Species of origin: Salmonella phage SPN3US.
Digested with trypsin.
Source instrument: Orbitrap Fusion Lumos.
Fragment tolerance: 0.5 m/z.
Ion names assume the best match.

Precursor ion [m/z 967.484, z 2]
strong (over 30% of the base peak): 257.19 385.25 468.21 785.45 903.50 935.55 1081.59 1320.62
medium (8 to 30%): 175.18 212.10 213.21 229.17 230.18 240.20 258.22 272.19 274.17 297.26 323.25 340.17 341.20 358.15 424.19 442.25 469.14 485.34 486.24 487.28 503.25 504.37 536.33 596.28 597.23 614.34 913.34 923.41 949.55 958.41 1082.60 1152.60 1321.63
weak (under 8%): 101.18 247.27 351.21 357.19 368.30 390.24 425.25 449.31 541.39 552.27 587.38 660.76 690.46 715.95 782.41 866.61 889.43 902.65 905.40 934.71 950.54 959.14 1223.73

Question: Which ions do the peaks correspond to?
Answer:
175.18,y1
229.17,a2
257.19,b2
272.19,y2
357.19,a3
385.25,y3 or b3
468.21,b4-H2O
486.24,b4
487.28,b4 isotope
541.39,y10^2
587.38,y5
596.28,b5-H2O
614.34,b5
660.76,y13^2
715.95,y14-H2O^2
782.41,b7
785.45,y7
950.54,b9
958.41,precursor-H2O^2
1081.59,y10
1082.60,y10 isotope
1152.60,y11
1223.73,y12
1320.62,y13
1321.63,y13 isotope

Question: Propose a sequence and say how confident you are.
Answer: (+26)-TEQTQPAAPAQPTSDIPR [probable]

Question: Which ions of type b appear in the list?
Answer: b2, b4, b5, b7 and b9.